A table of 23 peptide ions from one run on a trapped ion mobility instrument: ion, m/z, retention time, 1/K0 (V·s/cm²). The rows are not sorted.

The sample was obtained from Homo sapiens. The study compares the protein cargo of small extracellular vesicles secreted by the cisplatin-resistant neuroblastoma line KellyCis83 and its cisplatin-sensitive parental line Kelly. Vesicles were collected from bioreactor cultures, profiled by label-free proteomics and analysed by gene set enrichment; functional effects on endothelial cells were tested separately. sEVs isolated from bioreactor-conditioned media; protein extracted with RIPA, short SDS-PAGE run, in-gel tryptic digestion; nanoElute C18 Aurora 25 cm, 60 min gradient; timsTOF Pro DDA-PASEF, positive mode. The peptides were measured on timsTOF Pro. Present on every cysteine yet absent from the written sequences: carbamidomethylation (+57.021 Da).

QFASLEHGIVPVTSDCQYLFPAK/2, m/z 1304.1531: 43.6 min, 1/K0 1.309
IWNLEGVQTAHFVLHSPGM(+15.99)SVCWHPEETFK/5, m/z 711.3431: 42.1 min, 1/K0 0.962
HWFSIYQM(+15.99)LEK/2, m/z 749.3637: 35.7 min, 1/K0 1.023
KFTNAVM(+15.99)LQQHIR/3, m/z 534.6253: 17.3 min, 1/K0 0.820
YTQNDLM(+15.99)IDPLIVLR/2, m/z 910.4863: 50.9 min, 1/K0 1.116
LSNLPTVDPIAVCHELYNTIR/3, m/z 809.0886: 48.2 min, 1/K0 0.947
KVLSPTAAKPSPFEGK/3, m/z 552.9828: 16.0 min, 1/K0 0.888
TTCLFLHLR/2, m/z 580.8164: 29.9 min, 1/K0 0.900
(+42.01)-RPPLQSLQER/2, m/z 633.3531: 21.7 min, 1/K0 0.931
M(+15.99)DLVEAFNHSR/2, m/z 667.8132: 23.2 min, 1/K0 0.962
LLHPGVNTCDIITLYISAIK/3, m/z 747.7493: 53.8 min, 1/K0 0.931
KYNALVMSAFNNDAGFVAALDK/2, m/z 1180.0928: 47.7 min, 1/K0 1.285
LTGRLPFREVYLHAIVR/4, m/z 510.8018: 32.8 min, 1/K0 0.797
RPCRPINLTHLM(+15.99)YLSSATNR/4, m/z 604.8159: 24.5 min, 1/K0 0.917
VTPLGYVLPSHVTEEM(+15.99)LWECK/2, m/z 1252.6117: 44.1 min, 1/K0 1.298
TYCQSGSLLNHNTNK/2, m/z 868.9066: 13.2 min, 1/K0 1.068
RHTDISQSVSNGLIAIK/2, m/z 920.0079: 26.8 min, 1/K0 1.134
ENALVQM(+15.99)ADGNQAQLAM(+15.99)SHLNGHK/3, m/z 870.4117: 21.6 min, 1/K0 0.960
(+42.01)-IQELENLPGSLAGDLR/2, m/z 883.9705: 53.0 min, 1/K0 1.082
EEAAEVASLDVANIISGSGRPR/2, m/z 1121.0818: 42.1 min, 1/K0 1.344
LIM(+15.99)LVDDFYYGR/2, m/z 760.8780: 45.5 min, 1/K0 1.035
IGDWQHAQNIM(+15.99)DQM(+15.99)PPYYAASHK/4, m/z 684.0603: 25.2 min, 1/K0 0.886
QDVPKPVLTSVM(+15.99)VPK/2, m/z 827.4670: 28.8 min, 1/K0 1.066